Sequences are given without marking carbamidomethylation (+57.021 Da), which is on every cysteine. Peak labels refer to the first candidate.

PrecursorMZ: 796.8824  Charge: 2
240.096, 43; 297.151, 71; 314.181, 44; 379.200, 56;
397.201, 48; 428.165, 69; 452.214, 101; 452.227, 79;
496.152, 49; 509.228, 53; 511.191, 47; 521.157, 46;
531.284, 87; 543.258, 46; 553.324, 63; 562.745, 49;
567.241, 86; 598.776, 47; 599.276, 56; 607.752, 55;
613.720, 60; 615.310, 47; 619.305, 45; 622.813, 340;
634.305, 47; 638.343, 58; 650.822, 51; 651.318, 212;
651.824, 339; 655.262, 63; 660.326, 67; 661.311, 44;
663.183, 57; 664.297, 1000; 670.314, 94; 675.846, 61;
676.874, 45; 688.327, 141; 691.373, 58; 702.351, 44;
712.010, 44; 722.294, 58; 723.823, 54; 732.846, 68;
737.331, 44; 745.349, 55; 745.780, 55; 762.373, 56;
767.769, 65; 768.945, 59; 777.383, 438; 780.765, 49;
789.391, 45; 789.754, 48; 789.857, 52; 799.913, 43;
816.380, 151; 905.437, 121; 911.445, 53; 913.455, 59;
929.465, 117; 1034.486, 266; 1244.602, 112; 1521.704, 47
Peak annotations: 397.20: int GPIE, 452.23: y3, 509.23: y8-NH3++, 567.24: y4, 622.81: y10++, 651.32: y11++, 660.33: a7, 664.30: y5, 670.31: b7-H2O, 688.33: b7, 732.85: y12++, 777.38: y6, 816.38: b8, 905.44: y7, 911.45: b9-H2O, 929.47: b9, 1034.49: y8, 1244.60: y10, 1521.70: y13
ID: AGYGPIEQLPDYNR
Estimated probability: 0.99
Other contenders: n/a
PTMs: none
Elemental formula: C71H105N19O23
Precursor error: -8.0 ppm
Bond coverage: 10 of 13
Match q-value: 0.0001
Cleavage: one end was not made by the enzyme
Residues whose order the peaks leave open: P5-I6, Y12-R14

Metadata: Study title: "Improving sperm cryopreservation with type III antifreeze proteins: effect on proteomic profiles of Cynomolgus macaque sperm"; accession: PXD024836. Sample details: organism: Macaca fascicularis; material: sperm. The protease used was trypsin. Recorded on timsTOF Pro.